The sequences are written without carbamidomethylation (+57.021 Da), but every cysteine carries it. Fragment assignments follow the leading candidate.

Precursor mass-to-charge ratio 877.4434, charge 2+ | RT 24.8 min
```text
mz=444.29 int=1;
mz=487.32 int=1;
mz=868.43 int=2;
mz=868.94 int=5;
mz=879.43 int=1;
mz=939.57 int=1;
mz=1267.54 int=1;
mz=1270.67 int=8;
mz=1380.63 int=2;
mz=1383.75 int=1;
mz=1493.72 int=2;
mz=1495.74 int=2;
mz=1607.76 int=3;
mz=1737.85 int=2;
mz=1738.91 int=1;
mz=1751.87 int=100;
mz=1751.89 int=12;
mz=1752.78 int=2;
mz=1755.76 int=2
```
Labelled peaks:
- 868.43: precursor-H2O++
- 1267.54: b11
- 1380.63: b12
- 1493.72: b13
- 1607.76: b14
Assignment: AWTAEENRHGDLLNK
Chance of being right: 0.90
Modifications: none
Chemical formula: C75H116N24O25
Calculated mass: 1752.8543 Da
Precursor mass error: +10.2 ppm
Explained intensity: 6%
Backbone bonds with an ion: 4 of 14
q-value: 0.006
Observed mass: 1752.872 Da

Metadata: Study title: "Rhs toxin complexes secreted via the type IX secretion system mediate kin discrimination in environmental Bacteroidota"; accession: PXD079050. Species: Chryseobacterium nematophagum. The sample: material: culture supernatant (secreted proteins); time: overnight culture; extract: TCA precipitation. Protein cleavage by trypsin. Analysis was carried out on timsTOF HT.